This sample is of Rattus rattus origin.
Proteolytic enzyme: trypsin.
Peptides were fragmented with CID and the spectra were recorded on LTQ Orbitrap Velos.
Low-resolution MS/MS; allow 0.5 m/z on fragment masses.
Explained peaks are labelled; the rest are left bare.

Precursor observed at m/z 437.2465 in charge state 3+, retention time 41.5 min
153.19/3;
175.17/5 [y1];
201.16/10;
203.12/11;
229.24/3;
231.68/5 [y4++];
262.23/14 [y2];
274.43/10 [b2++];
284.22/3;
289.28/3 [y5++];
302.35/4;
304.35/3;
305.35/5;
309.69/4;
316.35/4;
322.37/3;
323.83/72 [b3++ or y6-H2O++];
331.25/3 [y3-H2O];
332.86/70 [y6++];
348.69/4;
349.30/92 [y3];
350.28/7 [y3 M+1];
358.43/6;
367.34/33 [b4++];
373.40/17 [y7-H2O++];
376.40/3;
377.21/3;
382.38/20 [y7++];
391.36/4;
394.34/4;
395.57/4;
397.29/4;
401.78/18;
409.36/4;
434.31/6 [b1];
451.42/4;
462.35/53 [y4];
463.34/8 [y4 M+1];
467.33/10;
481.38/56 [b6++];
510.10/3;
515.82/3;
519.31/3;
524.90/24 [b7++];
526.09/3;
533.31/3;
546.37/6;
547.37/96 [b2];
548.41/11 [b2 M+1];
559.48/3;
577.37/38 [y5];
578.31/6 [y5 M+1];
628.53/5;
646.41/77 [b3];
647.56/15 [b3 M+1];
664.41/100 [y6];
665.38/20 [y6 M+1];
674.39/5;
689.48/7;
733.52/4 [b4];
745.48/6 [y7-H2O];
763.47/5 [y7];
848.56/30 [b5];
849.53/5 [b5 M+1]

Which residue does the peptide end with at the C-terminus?
That is arginine (R).

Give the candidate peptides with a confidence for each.
(+304.21)-ELVSDISSR
Estimated probability: 99%

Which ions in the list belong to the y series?
y1, y2, y3, y4, y5, y6 and y7.

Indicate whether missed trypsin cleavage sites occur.
Zero missed sites.

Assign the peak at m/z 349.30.
The identity of the m/z 349.30 peak is y3: the last 3 residues (SSR), charge 1+.